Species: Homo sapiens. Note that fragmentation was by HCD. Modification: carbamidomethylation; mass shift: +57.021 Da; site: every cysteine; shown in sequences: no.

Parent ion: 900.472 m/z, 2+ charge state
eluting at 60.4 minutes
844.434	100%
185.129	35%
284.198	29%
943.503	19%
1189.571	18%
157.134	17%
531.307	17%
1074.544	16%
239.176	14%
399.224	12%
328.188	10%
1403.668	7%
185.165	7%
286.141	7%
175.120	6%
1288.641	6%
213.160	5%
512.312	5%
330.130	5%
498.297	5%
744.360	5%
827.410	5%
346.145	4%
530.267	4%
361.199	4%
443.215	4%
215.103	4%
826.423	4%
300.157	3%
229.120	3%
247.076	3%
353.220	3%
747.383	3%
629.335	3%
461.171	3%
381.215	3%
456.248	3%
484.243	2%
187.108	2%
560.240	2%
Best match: ALVIDVDMVPSEGLWR
Estimated confidence: confident
Alternatives: n/a
Calculated monoisotopic mass: 1798.9288 Da | Explained intensity: 85% | Protein match: Beta-1,4-glucuronyltransferase 1 (B4GAT1, O43505) | Neutral mass: 1798.929 Da
Ion assignments: 844.434 is y7 | 185.129 is b2 | 284.198 is b3 | 943.503 is y8 | 1189.571 is y10 | 157.134 is a2 | 531.307 is y4 | 1074.544 is y9 | 328.188 is int VID | 1403.668 is y12 | 185.165 is int LV-CO | 175.120 is y1 | 1288.641 is y11 | 213.160 is int LV | 512.312 is b5 | 330.130 is int DVD | 827.410 is y7-NH3 | 346.145 is int VDM | 361.199 is y2 | 443.215 is int IDVD | 215.103 is int DV | 826.423 is y7-H2O | 300.157 is int EGL | 229.120 is int ID | 247.076 is int DM | 747.383 is y6 | 461.171 is int DVDM | 484.243 is int PSEGL | 187.108 is int DV-CO